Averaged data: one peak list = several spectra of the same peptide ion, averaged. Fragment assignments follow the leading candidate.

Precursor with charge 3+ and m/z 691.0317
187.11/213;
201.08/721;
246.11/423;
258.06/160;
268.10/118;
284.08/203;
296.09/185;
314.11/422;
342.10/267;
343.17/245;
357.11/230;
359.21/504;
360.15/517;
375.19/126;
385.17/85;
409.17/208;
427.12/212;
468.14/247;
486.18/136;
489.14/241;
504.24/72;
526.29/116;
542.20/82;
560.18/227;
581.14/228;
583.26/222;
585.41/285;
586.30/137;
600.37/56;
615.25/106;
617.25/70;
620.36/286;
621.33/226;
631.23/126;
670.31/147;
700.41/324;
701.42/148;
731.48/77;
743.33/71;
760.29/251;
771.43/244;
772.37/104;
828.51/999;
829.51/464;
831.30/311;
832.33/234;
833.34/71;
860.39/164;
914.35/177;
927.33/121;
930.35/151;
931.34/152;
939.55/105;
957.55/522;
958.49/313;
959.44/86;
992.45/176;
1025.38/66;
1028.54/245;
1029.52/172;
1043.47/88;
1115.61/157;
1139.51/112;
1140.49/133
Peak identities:
246.11: y2
359.21: y3
585.41: y5
700.41: y6
771.43: y7
828.51: y8
957.55: y9
1028.54: y10
201.08: b2
314.11: b3
427.12: b4
914.35: b9
1043.47: b10
939.55: y9-H2O
296.09: b3-H2O
409.17: b4-H2O
1025.38: b10-H2O
586.30: y5 iso1
701.42: y6 iso1
772.37: y7 iso1
829.51: y8 iso1
958.49: y9 iso1
1029.52: y10 iso1
Interpretation: EALIETAADEAEGADILLVK
Probability: 99%
Could also be: none close
Modified residues: none | Molecular formula: C90H151N21O34 | Matched intensity: 50% | Bond coverage: 12 of 19 | Order not fixed by the main ion series: E1-A2, E5-D9, V19-K20

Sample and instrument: Organism(s): Zea mays. Fragmentation technique: HCD. The fragment scans are low resolution (about ±0.5 m/z).